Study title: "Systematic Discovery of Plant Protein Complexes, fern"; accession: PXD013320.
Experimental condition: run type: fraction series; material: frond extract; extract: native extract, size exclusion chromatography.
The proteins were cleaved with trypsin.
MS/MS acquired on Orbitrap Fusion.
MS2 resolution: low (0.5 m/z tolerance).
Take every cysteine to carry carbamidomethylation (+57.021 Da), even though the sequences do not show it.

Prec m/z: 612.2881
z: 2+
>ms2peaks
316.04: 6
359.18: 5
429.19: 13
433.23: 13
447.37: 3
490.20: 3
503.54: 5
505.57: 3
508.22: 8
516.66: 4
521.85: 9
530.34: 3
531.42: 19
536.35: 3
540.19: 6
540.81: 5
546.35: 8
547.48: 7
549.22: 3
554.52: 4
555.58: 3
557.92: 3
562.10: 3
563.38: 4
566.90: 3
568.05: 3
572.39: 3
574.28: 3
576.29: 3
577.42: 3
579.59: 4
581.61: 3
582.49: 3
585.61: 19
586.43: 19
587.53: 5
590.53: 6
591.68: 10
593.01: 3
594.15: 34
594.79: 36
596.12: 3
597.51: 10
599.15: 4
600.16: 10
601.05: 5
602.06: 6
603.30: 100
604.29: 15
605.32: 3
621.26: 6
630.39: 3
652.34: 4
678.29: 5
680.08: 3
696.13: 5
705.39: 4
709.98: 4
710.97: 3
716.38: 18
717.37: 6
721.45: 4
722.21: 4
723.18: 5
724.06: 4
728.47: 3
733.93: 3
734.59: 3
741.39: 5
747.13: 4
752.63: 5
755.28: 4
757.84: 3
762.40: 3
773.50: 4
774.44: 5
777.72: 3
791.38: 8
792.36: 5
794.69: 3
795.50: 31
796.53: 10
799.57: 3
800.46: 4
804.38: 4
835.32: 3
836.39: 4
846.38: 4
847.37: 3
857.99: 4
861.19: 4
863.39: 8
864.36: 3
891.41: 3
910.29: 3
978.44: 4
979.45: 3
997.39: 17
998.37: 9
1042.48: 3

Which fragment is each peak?
433.23 -> y3; 546.35 -> y4; 716.38 -> y6; 863.39 -> y7; 978.44 -> y8; 508.22 -> b5; 621.26 -> b6; 678.29 -> b7; 791.38 -> b8; 1042.48 -> b10; 521.85 -> b10^2+; 846.38 -> y7-NH3; 531.42 -> y9-H2O^2+; 490.20 -> b5-H2O; 717.37 -> y6 13C; 792.36 -> b8 13C; 847.37 -> y7-NH3 13C; 864.36 -> y7 13C

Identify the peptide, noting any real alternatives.
GSTDFLGINHY, high, 99%

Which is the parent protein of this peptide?
Beta-glucosidase (KP509_11G082200, A0A8T2TRM4), residues 325 to 335.

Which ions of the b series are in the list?
b5, b6, b7, b8 and b10.

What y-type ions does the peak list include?
y3, y4, y6, y7 and y8.